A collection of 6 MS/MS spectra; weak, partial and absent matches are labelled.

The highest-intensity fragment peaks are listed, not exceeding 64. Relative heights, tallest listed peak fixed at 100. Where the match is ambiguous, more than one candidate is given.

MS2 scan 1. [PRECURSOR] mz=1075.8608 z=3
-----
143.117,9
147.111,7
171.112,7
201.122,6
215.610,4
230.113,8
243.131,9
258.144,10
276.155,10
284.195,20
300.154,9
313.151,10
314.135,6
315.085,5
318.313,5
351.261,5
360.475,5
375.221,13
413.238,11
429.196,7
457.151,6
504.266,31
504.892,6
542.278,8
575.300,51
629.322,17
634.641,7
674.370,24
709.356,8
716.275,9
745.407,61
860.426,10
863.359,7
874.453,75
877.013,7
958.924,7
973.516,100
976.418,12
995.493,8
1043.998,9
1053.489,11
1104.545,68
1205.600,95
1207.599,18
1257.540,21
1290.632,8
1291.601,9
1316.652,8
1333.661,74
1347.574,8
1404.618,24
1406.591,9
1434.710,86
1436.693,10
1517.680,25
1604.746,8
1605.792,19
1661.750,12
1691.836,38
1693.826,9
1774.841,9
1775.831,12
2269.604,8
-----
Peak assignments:
147.111 y1
276.155 y2
375.221 y3
504.266 y4
575.300 y5
674.370 y6
745.407 y7
874.453 y8
973.516 y9
1104.545 y10
1205.600 y11
1333.661 y12
1434.710 y13
1691.836 y16
171.112 b2
284.195 b3
413.238 b4
542.278 b5
629.322 b6
258.144 y2-H2O
1316.652 y12-NH3
709.356 y13-NH3++
143.117 a2
201.122 IS internal
230.113 TQ internal
243.131 LE internal
300.154 VEA internal
429.196 AEVE internal
Suggested sequence: GILEESP[Oxidation]SEAEDFISGITQTMVEAVAEVEK selected as M+1
Certainty: fairly high
Monoisotopic mass: 3223.5330 Da
Intensity explained: 71%
Bonds covered: 19 of 29

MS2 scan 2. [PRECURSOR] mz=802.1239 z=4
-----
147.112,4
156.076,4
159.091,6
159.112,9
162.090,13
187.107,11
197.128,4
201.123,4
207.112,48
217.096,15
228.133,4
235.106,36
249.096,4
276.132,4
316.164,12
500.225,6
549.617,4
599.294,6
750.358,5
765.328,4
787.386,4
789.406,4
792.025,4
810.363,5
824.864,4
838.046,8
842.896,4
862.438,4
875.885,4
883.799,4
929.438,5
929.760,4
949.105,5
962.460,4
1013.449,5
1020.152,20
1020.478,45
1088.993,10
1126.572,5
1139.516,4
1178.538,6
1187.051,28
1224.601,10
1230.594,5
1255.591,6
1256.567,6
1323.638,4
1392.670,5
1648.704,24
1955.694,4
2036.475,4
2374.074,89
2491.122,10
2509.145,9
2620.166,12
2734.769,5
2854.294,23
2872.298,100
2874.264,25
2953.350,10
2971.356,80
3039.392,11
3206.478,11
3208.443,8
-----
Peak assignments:
147.112 y1
1648.704 y15
824.864 y15++
1088.993 y20++
1187.051 y22++
1255.591 y23++
2872.298 y26
2971.356 y27
1020.152 y28+++
235.106 b2
1020.478 b28+++
1178.538 y22-NH3++
2620.166 y24-H2O
2854.294 y26-H2O
2953.350 y27-H2O
217.096 b2-H2O
316.164 b3-H2O
207.112 a2
159.112 SV-CO internal
187.107 SV internal
197.128 PV internal
201.123 SL internal
228.133 VQ internal
276.132 FQ internal
500.225 SFQH internal
Suggested sequence: FSVSFQHPVNDSLVCVVM[Oxidation]D[Dehydrated]VQDSTHVSCK
Certainty: very low
Competing matches: FSVSFQHPVNDSLVCVVM[Oxidation]DVQD[Dehydrated]STHVSCK [very low]; FSVSFQHPVNDSLVCVVM[Oxidation]DVQDS[Dehydrated]THVSCK [very low]; FSVSFQHPVNDSLVCVVM[Oxidation]DVQDSTHVS[Dehydrated]CK [very low]
Localization is not certain.

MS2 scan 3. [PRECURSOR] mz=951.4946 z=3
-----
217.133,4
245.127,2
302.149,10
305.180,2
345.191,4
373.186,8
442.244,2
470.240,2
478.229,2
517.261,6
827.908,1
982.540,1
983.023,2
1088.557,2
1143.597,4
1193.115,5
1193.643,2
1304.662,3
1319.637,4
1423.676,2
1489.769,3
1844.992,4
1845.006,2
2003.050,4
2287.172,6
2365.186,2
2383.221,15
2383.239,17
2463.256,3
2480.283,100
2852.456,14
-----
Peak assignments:
305.180 y3
517.261 y5
1844.992 y17
2003.050 y19
1143.597 y22++
2383.239 y23
2480.283 y24
1304.662 y26++
245.127 b2
302.149 b3
373.186 b4
470.240 b5
2365.186 y23-H2O
2463.256 y24-NH3
217.133 a2
345.191 a4
442.244 a5
2852.456 prec
478.229 PPPAD internal
Suggested sequence: PFGAPPPADSAPQQNGQPLRPLVPDASK
Certainty: fairly high
Monoisotopic mass: 2851.4617 Da
Intensity explained: 81%
Bonds covered: 9 of 27
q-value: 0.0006

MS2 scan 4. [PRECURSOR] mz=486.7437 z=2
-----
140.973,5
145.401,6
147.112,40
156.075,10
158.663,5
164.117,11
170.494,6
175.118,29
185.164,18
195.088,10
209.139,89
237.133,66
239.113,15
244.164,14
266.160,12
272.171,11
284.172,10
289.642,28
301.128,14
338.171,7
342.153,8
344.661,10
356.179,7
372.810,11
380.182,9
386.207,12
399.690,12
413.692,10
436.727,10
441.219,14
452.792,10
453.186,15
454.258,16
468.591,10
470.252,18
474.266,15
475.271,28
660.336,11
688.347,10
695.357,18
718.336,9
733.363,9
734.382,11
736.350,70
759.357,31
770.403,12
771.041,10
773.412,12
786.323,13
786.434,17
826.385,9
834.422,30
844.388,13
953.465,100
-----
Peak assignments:
147.112 y1
284.172 y2
470.252 y3
736.350 y5
237.133 b2
826.385 b6
413.692 b6++
266.160 y2-H2O
718.336 y5-H2O
356.179 b3-H2O
209.139 a2
453.186 HEW internal
Suggested sequence: HVHEWHK
Certainty: fairly high
Monoisotopic mass: 971.4726 Da
Intensity explained: 35%
Bonds covered: 4 of 6
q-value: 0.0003

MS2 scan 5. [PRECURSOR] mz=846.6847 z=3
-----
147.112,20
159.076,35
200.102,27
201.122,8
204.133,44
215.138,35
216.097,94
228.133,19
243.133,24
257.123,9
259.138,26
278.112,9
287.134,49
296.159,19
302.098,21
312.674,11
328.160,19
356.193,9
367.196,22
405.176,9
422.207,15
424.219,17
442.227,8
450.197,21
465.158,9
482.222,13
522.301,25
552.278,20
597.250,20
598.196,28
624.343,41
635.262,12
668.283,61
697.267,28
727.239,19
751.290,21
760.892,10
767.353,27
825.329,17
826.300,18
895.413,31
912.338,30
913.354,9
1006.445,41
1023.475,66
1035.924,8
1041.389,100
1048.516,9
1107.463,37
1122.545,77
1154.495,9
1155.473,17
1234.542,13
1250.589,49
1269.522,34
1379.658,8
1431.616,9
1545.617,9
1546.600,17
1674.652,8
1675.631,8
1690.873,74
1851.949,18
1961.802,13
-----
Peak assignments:
147.112 y1
204.133 y2
727.239 y4
826.300 y5
1041.389 y7
1154.495 y8
1431.616 y10
1546.600 y11
1674.652 y13
159.076 b2
216.097 b3
287.134 b4
450.197 b5
751.290 b8
1107.463 b12
1035.924 y17-H2O++
259.138 a4
1269.522 prec++
302.098 GED internal
465.158 YGED internal
Suggested sequence: TGGAYGEDLGADYNLSQVC[Glutathione]DGK
Certainty: fairly high
Monoisotopic mass: 2537.0322 Da
Intensity explained: 37%
Bonds covered: 14 of 21
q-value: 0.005

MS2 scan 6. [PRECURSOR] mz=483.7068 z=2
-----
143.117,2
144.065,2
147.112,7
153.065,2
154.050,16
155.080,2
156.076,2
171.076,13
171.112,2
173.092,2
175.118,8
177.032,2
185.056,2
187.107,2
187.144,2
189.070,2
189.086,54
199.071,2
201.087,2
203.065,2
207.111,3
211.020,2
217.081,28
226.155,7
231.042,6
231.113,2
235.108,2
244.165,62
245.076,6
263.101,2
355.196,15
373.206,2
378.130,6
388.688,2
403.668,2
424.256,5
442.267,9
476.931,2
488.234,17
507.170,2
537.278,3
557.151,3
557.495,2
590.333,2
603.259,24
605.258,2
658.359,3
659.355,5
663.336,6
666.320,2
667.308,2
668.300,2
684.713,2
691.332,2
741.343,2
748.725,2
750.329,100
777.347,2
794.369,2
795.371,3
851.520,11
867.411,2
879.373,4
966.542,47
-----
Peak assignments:
147.112 y1
244.165 y2
373.206 y3
488.234 y4
603.259 y5
750.329 y6
879.373 y7
217.081 b2
226.155 y2-H2O
355.196 y3-H2O
199.071 b2-H2O
189.086 a2
235.108 FD-CO internal
245.076 DE internal
263.101 FD internal
378.130 FDD internal
507.170 EFDD internal
Suggested sequence: SEFDDEPK
Certainty: high
Monoisotopic mass: 965.3978 Da
Intensity explained: 63%
Bonds covered: 7 of 7
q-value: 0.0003

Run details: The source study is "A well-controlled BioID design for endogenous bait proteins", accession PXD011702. Biological source: Homo sapiens. HCT116 cells, doxorubicin 1 µM and biotin 50 µM for 24 h, RIPA lysis, streptavidin bead enrichment of biotinylated proteins, on-bead trypsin digestion, label-free LC-MS/MS on Q Exactive (HCD). Peptides were produced with trypsin as the protease. These spectra were measured on Q Exactive. Fragment m/z values are singly charged equivalents where a charge could be assigned, and as recorded otherwise.